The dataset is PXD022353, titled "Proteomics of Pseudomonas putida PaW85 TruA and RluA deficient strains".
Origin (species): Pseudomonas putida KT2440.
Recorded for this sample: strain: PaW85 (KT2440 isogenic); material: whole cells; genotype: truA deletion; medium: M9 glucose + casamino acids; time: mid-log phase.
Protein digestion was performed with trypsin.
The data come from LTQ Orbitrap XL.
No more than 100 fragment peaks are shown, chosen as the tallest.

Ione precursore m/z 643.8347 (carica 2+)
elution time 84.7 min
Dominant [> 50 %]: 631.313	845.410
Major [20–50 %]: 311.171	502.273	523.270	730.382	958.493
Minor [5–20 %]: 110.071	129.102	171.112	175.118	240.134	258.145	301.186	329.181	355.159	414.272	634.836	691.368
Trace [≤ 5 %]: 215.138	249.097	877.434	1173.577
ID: LGSALDVEAQQR (fairly confident, 90%)
Modifications: none
Chemical formula: C53H91N17O20
Theoretical neutral mass: 1285.6626 Da
Error: -6.0 ppm
Backbone bonds with an ion: 9 of 11
Protein's organism: Pseudomonas putida
Order not fixed by the main ion series: A9-Q11
Peak identities: 171.112 (b2) | 175.118 (y1) | 240.134 (b3-H2O) | 258.145 (b3) | 301.186 (a4) | 311.171 (b4-H2O) | 329.181 (b4) | 502.273 (y4) | 631.313 (y5) | 634.836 (prec-H2O^2) | 730.382 (y6) | 845.410 (y7) | 958.493 (y8) | 1173.577 (y11)